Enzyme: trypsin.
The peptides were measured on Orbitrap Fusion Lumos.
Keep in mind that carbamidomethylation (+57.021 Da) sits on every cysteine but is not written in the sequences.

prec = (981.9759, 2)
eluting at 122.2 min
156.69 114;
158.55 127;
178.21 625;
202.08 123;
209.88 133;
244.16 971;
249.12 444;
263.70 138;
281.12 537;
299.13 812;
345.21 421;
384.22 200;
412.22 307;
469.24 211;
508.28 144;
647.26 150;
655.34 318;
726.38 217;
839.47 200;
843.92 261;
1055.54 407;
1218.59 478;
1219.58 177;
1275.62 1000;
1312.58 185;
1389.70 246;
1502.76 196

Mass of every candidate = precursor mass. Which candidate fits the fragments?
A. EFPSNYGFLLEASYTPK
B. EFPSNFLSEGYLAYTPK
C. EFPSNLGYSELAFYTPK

Answer: C (EFPSNLGYSELAFYTPK).

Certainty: 0.99
Explained peaks:
244.16: y2
345.21: y3
508.28: y4
655.34: y5
726.38: y6
839.47: y7
1055.54: y9
1218.59: y10
1275.62: y11
1502.76: y13
843.92: y15^2
249.12: a2
202.08: int. SN
281.12: int. PSN-H2O
299.13: int. PSN
412.22: int. PSNL